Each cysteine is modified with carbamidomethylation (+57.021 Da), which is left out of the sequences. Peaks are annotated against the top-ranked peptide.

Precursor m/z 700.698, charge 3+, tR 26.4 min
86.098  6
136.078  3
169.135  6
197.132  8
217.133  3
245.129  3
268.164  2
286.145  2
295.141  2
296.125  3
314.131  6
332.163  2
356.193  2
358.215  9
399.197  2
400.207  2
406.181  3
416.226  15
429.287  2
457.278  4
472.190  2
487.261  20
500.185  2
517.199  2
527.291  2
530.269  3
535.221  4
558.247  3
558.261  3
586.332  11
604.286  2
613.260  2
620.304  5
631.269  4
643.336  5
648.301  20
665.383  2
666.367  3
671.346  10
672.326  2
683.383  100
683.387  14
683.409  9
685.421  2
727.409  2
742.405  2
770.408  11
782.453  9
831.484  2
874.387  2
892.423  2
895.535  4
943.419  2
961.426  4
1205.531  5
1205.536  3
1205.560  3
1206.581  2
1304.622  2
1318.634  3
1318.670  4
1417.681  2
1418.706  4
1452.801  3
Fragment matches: 416.226 is y(4)+, 487.261 is y(5)+ +A, 586.332 is y(6)+ +V, 683.383 is y(7)+ +P, 782.453 is y(8)+ +V, 895.535 is y(9)+ +L, 1452.801 is y(14)+, 535.221 is b(5)+, 648.301 is b(6)+ +I, 874.387 is b(8)+ +PE, 961.426 is b(9)+ +S, 1205.536 is b(11)+ +PF, 1318.634 is b(12)+ +L, 1417.681 is b(13)+ +V, 399.197 is y(4)-NH3+, 665.383 is y(7)-H2O+, 666.367 is y(7)-NH3+, 517.199 is b(5)-H2O+, 631.269 is b(6)-NH3+, 943.419 is b(9)-H2O+, 620.304 is a(6)+, 217.133 is int. PF-CO, 245.129 is int. PF, 268.164 is int. PVA, 332.163 is int. SPF, 358.215 is int. PFL, 457.278 is int. PFLV, 86.098 is imm. L/I, 136.078 is imm. Y
Candidate peptides:
1. YGGQEIPESPFLVPVAPSGR [0.99]
Backbone bonds with an ion: 10 of 19 | Measured neutral mass: 2099.072 Da | Order not shown by the fragments: Y1-E5, P7-E8, P10-F11, P17-R20

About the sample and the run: The sample was taken from Schistosoma haematobium. Adult/egg ES from 72 h serum-free Basch culture, tegument by freeze/thaw/vortex, SEA by urea/SDS lysis; OFFGEL fractionation (24 fractions) or in-solution trypsin digest; C18 nanoLC, TripleTOF 5600 DDA (IDA, top 20). Conditions of this sample: run type: fraction series; strain: Egyptian strain; extract: OFFGEL fraction, trypsin digest; fraction: 4. Digested with trypsin. What were the spectra measured on? TripleTOF 5600.